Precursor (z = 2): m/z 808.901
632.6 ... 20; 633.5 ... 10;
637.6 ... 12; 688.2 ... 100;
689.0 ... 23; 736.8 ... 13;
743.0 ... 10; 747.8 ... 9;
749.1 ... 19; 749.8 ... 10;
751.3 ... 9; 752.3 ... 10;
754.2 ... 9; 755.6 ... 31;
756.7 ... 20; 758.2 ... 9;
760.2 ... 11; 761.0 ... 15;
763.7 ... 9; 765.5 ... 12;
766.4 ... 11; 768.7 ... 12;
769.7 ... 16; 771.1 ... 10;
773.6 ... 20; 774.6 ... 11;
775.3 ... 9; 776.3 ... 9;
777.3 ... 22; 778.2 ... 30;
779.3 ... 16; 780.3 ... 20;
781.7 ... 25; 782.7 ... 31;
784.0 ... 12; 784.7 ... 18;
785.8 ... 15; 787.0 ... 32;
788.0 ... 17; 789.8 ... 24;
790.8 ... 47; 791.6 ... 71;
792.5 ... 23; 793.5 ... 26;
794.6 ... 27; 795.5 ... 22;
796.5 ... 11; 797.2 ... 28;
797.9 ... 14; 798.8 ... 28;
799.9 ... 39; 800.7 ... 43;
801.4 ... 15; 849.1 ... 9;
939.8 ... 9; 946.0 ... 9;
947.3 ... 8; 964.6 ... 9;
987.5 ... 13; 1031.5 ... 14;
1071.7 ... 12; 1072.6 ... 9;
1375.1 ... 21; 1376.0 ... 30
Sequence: NKPPQILYEDDER (confidence 0.90)
Calculated mass: 1615.7842 Da | Matched intensity: 19% | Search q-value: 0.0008
Assignments: 688.2 = y(11)^2+ | 791.6 = b(7) | 799.9 = prec-H2O^2+ | 792.5 = b(7) isotope

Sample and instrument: Source organism: Selaginella moellendorffii. The sample: run type: fraction series; material: green tissue; extract: native protein extract, size exclusion chromatography; fraction: SEC fraction 23. Digestion enzyme: trypsin. Mass spectrometer used: Orbitrap Fusion Lumos. MS2 resolution: low (0.5 m/z tolerance).